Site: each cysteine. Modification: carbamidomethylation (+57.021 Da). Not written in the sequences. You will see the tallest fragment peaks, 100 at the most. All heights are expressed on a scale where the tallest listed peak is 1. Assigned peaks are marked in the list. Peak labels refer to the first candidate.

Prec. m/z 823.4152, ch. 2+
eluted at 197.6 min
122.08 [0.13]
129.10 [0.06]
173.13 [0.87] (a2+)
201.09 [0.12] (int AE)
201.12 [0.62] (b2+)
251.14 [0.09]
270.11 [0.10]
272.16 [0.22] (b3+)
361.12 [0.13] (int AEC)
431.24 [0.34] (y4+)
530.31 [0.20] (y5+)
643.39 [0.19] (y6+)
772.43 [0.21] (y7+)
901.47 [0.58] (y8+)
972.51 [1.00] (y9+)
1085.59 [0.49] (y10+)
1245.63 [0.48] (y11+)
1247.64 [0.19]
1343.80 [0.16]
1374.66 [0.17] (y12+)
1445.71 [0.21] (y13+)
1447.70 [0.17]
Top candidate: TVAECLAEELVNAAR
Posterior probability: 99%
Other candidates: none close
Elemental formula: C68H116N20O25S
Matched intensity: 87%
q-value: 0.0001
Source protein: RS5, ribosomal protein 5 (RS5, B8CC69)
Measured neutral mass: 1644.816 Da
Order taken from the database: T1-V2, N12-R15

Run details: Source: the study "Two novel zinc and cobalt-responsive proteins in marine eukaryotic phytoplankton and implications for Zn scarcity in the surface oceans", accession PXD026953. The sample: organism: Thalassiosira pseudonana; strain: CCMP1335; material: whole cells; treatment: zinc added (no cobalt); time: log phase; medium: EDTA-buffered trace metal seawater medium. The peptides result from digestion with trypsin. Measurements were performed with Q Exactive as the instrument.